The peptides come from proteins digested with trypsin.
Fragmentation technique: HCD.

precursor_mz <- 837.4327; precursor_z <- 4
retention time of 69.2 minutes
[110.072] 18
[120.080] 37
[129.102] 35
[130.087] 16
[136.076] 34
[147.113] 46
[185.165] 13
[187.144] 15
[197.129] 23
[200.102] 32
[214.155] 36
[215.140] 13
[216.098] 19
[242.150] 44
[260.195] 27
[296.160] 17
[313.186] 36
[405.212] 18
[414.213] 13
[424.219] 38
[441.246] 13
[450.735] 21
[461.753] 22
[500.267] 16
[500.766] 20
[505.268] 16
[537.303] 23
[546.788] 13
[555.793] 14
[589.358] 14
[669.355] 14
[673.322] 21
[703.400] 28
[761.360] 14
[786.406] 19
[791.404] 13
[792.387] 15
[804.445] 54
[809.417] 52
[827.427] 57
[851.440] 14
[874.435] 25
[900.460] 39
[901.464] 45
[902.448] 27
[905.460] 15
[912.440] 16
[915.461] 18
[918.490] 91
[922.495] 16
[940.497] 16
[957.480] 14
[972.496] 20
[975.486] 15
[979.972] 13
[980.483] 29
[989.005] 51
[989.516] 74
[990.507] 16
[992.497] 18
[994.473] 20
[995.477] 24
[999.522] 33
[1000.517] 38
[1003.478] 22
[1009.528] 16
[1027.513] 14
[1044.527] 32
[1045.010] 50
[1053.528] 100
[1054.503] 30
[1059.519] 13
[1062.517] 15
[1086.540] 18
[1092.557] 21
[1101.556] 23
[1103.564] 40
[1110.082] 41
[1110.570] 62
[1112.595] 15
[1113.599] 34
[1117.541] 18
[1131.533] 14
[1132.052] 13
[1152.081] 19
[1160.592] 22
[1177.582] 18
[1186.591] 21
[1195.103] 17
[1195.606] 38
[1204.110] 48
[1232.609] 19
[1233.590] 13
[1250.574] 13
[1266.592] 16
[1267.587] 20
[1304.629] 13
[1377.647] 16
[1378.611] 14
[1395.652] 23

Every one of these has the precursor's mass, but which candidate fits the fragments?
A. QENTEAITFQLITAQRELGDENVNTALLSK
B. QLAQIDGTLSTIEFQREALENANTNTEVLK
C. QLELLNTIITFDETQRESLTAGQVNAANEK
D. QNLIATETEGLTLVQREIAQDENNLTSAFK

B, i.e. QLAQIDGTLSTIEFQREALENANTNTEVLK. The b and y ion matches total 1 for A, 24 for B, 2 for C and 2 for D.

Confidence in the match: 99%
Ions assigned: 120.080 (immonium F) | 129.102 (y1-H2O) | 130.087 (y1-NH3) | 147.113 (y1) | 187.144 (int(TL-CO)) | 197.129 (int(TL-H2O)) | 200.102 (int(AQ)) | 214.155 (a2) | 215.140 (int(TL)) | 216.098 (int(NT)) | 242.150 (b2) | 260.195 (y2) | 296.160 (b3-NH3) | 313.186 (b3) | 424.219 (b4-NH3) | 441.246 (b4) | 450.735 (y8-H2O^2) | 537.303 (b5-NH3) | 589.358 (y5) | 669.355 (b6) | 703.400 (y6) | 804.445 (y7) | 809.417 (b8-H2O) | 827.427 (b8) | 851.440 (y15^2) | 874.435 (y23^3) | 901.464 (b16^2) | 915.461 (y16^2) | 918.490 (y8) | 922.495 (b9-H2O) | 940.497 (b9) | 957.480 (b17-NH3^2) | 972.496 (y9-NH3) | 980.483 (y17-NH3^2) | 989.005 (y17^2) | 989.516 (y9) | 992.497 (b18-H2O^2) | 1009.528 (b10-H2O) | 1044.527 (y18-H2O^2) | 1045.010 (y18-NH3^2) | 1053.528 (y18^2) | 1086.540 (y10-NH3) | 1101.556 (y19-NH3^2) | 1103.564 (y10) | 1110.082 (y19^2) | 1110.570 (b11-H2O) | 1152.081 (y20-NH3^2) | 1160.592 (y20^2) | 1195.103 (y21-H2O^2) | 1195.606 (y21-NH3^2) | 1204.110 (y21^2) | 1232.609 (y11)